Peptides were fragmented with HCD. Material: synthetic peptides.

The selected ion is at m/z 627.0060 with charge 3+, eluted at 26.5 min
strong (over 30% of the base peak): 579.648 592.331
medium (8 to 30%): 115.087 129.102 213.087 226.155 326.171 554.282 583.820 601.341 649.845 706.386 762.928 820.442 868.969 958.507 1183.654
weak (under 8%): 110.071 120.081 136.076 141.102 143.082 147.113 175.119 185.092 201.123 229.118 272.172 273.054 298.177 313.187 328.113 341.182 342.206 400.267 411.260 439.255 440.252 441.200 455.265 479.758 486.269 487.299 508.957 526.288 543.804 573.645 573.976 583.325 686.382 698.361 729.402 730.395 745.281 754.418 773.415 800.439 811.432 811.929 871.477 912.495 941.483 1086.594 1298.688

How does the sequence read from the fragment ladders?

Precursor record: m/z 627.0060 | charge 3+ | neutral mass 1877.996 Da.

y series, C-terminal residue first, counted from water plus a proton (19.018):
y1 175.119: +156.101 = R
y2 272.172: +97.053 = P
y3 400.267: +128.095 = K
y4 487.299: +87.032 = S
y5 601.341: +114.042 = N
y6 729.402: +128.061 = Q
y7 800.439: +71.037 = A
y8 871.477: +71.038 = A
y9 958.507: +87.030 = S
y10 1086.594: +128.087 = K
y11 1183.654: +97.060 = P
y12 1298.688: +115.034 = D
The gap from the last y ion to the whole peptide (MH+) is 580.32, which corresponds to a gap, left open

The steps fix {580.32}DPKSAAQNSKPR, where a mass stands for residues that they leave open.

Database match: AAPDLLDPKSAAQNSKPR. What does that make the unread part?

Gap 580.32 -> AAPDLL (580.322)
Its calculated mass is 1877.996 Da, and the precursor gives 1877.996.

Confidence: 99%
Labelled peaks: 115.087 = a2+, 143.082 = b2+, 175.119 = y1+, 185.092 = internal-PD-CO, 201.123 = internal-DL-CO, 213.087 = internal-PD, 226.155 = internal-PK, 229.118 = internal-DL, 272.172 = y2+, 313.187 = internal-PKS, 326.171 = internal-PDL, 341.182 = internal-DPK, 400.267 = y3+, 439.255 = internal-PDLL, 455.265 = internal-PKSAA, 479.758 = y9++, 487.299 = y4+, 543.804 = y10++, 554.282 = internal-PDLLD, 579.648 = y16+++, 583.820 = y11-NH3++, 592.331 = y11++, 601.341 = y5+, 649.845 = y12++, 706.386 = y13++, 729.402 = y6+, 754.418 = y14-NH3++, 762.928 = y14++, 800.439 = y7+, 811.432 = y15-H2O++, 811.929 = y15-NH3++, 820.442 = y15++, 868.969 = y16++, 871.477 = y8+, 941.483 = y9-NH3+, 958.507 = y9+, 1086.594 = y10+, 1183.654 = y11+, 1298.688 = y12+